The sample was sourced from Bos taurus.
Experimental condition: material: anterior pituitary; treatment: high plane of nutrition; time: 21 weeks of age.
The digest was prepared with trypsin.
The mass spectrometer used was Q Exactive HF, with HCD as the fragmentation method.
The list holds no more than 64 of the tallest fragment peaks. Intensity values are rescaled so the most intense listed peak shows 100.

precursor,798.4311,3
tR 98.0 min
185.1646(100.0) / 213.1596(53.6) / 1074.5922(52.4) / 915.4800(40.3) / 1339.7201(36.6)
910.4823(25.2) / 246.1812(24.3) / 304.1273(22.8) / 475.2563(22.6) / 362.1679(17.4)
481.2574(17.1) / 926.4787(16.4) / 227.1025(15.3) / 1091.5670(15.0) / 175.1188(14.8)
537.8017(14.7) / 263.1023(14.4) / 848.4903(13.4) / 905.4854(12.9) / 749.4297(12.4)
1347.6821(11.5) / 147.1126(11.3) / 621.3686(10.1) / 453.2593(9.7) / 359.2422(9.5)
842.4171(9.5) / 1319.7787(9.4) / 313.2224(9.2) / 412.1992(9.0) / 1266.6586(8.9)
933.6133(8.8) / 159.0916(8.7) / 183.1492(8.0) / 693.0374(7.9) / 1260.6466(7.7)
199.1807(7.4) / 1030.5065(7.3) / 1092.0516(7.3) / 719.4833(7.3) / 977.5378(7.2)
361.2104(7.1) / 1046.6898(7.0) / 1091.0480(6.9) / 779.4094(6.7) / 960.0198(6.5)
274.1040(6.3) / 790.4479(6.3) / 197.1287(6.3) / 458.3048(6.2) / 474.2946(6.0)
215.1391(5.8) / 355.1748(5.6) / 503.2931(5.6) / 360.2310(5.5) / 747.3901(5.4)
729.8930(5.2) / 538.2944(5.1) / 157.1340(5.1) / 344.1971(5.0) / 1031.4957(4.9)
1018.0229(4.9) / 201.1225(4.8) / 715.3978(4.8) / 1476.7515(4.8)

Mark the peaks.
147.1126,y1+
246.1812,y2+
361.2104,y3+
474.2946,y4+
747.3901,y7+
915.4800,y9+
1030.5065,y10+
1339.7201,y13+
1476.7515,y14+
910.4823,y17++
960.0198,y18++
1091.0480,y20++
213.1596,b2+
360.2310,b3+
475.2563,b4+
729.8930,y14-H2O++
185.1646,a2+
197.1287,int. VP
263.1023,int. FD
274.1040,int. SGE
344.1971,int. PVF
481.2574,int. PVFH

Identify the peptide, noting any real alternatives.
LVFDVPVFHPLVDPASGELDVK (almost certain)
Apparently also in the isolation window: KLAPPLVTLLSGEPEVQYVALR/3 at m/z 798.47, with y1+ 175.1188, b3+ 313.2224, y3+ 359.2422, y5+ 621.3686, b7+ 719.4833, y6+ 749.4297, b9+ 933.6133, y8+ 977.5378, y9+ 1074.5922